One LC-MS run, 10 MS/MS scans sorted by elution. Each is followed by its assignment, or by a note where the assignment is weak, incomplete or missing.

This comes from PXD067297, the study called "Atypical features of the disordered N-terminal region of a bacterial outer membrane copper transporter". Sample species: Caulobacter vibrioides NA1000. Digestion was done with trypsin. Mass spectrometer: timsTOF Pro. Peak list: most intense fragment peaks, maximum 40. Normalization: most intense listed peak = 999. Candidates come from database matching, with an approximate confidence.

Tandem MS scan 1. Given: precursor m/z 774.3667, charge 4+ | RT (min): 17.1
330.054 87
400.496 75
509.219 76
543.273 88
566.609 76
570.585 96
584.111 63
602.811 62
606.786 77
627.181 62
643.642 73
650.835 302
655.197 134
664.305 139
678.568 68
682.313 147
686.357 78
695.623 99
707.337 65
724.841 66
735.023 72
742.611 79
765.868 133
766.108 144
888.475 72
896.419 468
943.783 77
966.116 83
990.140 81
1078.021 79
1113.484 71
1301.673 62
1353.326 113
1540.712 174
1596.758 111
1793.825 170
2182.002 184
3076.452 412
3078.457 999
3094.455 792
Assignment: QAAPQADPHAGHHMHHAPPPIPTDHAAER (prob. 60%)
Marked peaks:
* 896.419 = y8
* 650.835 = y12^2
* 686.357 = y13^2
* 682.313 = b7
* 664.305 = b7-H2O
* 2182.002 = b21-NH3
* 3094.455 = prec

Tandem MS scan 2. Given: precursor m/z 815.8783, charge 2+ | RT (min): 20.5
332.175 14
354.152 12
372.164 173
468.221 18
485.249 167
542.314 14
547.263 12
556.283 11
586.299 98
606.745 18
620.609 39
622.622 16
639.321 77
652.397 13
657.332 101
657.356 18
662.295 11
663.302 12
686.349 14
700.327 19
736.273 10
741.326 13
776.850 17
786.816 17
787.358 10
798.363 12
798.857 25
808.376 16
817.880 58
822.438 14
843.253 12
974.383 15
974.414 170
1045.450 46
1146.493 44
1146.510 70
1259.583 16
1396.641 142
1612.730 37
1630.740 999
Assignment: AYHITAPSEDGEGGAR (prob. 90%)
Precursor error: +2.3 ppm
Share of listed intensity explained: 77%
Peptide ends: one end was not made by the enzyme
Marked peaks:
* 974.414 = y10
* 1045.450 = y11
* 1259.583 = y13
* 1396.641 = y14
* 372.164 = b3
* 485.249 = b4
* 586.299 = b5
* 657.332 = b6
* 354.152 = b3-H2O
* 639.321 = b6-H2O
* 1630.740 = prec

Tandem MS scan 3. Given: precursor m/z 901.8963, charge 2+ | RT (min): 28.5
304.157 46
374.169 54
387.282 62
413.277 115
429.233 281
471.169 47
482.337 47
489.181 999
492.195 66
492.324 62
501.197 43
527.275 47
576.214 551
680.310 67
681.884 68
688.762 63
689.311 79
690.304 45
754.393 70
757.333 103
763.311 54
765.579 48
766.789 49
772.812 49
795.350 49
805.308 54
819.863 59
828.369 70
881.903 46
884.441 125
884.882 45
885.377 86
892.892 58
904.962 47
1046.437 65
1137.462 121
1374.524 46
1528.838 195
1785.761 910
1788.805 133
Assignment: QSGTYWWHSHSGLQE (prob. 35%)
Marked peaks:
* 757.333 = y7
* 374.169 = b4
* 1046.437 = b8
* 828.369 = b14^2
* 819.863 = b14-NH3^2
* 892.892 = prec-H2O^2

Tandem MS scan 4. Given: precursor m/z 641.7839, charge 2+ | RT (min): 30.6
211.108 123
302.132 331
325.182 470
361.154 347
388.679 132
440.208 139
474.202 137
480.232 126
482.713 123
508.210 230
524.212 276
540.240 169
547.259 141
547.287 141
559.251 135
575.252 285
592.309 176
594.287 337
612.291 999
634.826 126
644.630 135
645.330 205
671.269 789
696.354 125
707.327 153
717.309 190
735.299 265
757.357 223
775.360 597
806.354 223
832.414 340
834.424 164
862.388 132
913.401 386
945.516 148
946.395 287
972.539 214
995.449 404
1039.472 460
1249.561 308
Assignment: DTAPQVYSC(+57.02)LE (prob. 75%)
Marked peaks:
* 508.210 = y4
* 671.269 = y5
* 995.449 = y8
* 612.291 = b6
* 775.360 = b7
* 862.388 = b8
* 594.287 = b6-H2O
* 757.357 = b7-H2O
* 361.154 = internal SC(+57.02)L

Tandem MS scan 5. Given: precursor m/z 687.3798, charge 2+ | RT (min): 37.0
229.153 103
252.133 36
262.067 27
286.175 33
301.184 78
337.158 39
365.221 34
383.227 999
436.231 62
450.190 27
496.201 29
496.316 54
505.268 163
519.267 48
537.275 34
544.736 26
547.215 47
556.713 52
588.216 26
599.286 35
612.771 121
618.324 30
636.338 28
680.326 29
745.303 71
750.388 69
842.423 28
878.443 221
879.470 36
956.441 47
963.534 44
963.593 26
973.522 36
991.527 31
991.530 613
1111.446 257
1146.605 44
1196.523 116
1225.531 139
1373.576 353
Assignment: AGHAVTVNGAIPGPL (prob. 99%)
Precursor error: -0.9 ppm
Share of listed intensity explained: 57%
Peptide ends: one end was not made by the enzyme
Marked peaks:
* 229.153 = y2
* 286.175 = y3
* 383.227 = y4
* 496.316 = y5
* 337.158 = b4
* 436.231 = b5
* 537.275 = b6
* 636.338 = b7
* 750.388 = b8
* 878.443 = b10
* 991.530 = b11
* 519.267 = b6-H2O
* 618.324 = b7-H2O
* 973.522 = b11-H2O
* 963.534 = a11
* 252.133 = internal PGP

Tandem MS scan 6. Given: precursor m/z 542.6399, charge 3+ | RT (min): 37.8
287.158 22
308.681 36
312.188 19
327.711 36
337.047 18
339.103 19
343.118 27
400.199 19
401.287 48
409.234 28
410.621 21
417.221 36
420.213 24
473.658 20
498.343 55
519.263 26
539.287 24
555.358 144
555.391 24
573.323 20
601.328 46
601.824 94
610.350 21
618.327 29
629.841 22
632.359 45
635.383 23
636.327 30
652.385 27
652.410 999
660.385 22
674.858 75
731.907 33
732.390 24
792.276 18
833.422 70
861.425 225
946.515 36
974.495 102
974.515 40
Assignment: AGHAVTVN(-17.03)GAIPGPLIR (prob. 35%)
Marked peaks:
* 401.287 = y3
* 498.343 = y4
* 555.358 = y5
* 652.410 = y6
* 861.425 = b10
* 974.515 = b11
* 635.383 = y6-NH3
* 519.263 = b6-H2O
* 618.327 = b7-H2O
* 946.515 = a11

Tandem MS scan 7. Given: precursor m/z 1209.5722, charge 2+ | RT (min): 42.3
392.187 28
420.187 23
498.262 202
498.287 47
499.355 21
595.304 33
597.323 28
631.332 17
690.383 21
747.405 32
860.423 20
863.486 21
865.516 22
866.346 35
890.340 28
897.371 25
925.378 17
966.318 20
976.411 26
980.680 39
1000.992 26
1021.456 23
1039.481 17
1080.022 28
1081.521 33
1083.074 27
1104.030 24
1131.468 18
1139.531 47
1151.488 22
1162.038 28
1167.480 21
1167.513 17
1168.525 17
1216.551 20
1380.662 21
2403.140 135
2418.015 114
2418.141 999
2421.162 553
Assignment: AANYPFC(+57.02)TIEPNTGDVAVPEPR (prob. 80%)
Marked peaks:
* 498.262 = y4
* 597.323 = y5
* 1380.662 = y13
* 1081.521 = y19^2
* 420.187 = b4
* 925.378 = b8
* 1167.513 = b10
* 1021.456 = b9-NH3
* 2418.141 = prec
* 1168.525 = b10+i

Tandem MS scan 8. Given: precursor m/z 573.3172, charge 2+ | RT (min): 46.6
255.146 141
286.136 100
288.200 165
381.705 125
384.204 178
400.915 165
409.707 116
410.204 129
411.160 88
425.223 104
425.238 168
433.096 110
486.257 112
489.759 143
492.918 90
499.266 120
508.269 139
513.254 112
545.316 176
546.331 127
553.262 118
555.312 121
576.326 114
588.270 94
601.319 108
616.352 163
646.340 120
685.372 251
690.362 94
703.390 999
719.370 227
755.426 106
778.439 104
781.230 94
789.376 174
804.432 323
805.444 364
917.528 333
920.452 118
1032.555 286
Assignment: LDLTSAWALR (prob. 99%)
Precursor error: -3.7 ppm
Share of listed intensity explained: 45%
Peptide ends: one end was not made by the enzyme
Marked peaks:
* 288.200 = y2
* 545.316 = y4
* 616.352 = y5
* 703.390 = y6
* 804.432 = y7
* 917.528 = y8
* 1032.555 = y9
* 601.319 = b6
* 685.372 = y6-H2O
* 508.269 = y9-NH3^2
* 425.238 = b4-H2O

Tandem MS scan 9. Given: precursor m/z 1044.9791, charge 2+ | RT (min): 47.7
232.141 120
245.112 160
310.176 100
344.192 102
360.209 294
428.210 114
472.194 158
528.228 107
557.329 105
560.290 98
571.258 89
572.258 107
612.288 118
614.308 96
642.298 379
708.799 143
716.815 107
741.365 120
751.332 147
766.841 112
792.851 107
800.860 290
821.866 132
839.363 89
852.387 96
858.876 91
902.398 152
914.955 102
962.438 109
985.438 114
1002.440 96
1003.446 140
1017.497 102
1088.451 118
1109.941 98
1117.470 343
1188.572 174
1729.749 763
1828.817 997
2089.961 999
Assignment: NHGYVAVC(+57.02)TDPSDLAEVLE (prob. 99%)
Precursor error: -1.6 ppm
Share of listed intensity explained: 53%
Peptide ends: one end was not made by the enzyme
Marked peaks:
* 360.209 = y3
* 560.290 = y5
* 1188.572 = y11
* 472.194 = b4
* 571.258 = b5
* 642.298 = b6
* 741.365 = b7
* 1002.440 = b9
* 1117.470 = b10
* 708.799 = b13^2
* 800.860 = b15^2
* 1729.749 = b16
* 1828.817 = b17
* 962.438 = b18-H2O^2
* 614.308 = a6

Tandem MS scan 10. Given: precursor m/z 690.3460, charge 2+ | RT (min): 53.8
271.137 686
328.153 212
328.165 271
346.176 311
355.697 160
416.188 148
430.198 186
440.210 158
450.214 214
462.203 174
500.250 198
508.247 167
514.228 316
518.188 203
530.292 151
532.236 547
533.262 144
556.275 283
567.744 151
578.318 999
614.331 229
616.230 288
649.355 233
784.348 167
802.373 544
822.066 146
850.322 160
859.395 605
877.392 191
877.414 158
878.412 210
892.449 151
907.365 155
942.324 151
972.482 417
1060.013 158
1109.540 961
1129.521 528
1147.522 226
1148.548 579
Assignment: NGVPFDTAPFTIT (prob. 80%)
Marked peaks:
* 578.318 = y5
* 649.355 = y6
* 1109.540 = y10
* 271.137 = b3
* 802.373 = b8
* 1147.522 = b11
* 784.348 = b8-H2O
* 1129.521 = b11-H2O
* 328.165 = internal PFT-H2O
* 346.176 = internal PFT
* 532.236 = internal PFDTA